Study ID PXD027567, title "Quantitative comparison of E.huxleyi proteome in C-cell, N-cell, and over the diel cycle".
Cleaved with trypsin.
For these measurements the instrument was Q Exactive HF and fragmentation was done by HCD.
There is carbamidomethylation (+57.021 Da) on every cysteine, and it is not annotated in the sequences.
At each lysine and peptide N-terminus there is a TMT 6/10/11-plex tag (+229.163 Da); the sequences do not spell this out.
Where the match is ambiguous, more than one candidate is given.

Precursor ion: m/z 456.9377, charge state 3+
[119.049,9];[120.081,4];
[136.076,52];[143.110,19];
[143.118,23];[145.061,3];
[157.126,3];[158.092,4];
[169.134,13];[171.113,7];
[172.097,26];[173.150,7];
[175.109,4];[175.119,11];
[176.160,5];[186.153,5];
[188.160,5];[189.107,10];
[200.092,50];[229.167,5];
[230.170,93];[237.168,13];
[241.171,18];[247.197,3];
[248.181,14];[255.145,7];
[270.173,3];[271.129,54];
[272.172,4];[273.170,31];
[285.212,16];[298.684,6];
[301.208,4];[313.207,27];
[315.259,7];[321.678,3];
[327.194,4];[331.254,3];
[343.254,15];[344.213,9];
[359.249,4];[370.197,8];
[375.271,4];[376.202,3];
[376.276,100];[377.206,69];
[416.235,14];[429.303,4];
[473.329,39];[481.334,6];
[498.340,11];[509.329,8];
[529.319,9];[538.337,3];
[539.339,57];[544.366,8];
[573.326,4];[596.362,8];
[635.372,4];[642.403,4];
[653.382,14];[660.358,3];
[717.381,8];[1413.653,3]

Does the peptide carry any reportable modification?
Yes, it bears oxidation on M1.

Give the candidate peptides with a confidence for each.
* M(ox)PVSGIYK (very strong, 99%)

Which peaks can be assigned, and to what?
Imm-Y = 136.076; whole tag = 230.170; y2^2 = 270.173; y1-17 = 359.249; y1 = 376.276; b1 = 377.206; b3-64 = 509.329; y2 = 539.339; b3 = 573.326; b4-64 = 596.362; b5-64 = 653.382; b4 = 660.358; b5 = 717.381

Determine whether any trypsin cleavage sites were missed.
No missed sites.

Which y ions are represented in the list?
y1 and y2.

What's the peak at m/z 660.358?
What appears at m/z 660.358 is b4, namely the first 4 residues (MPVS), charge 1+.

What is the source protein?
Tr-type G domain-containing protein (EHUX00137_LOCUS28554, A0A6V2T6A1), residues 364 to 371 (shared; other genes: 2).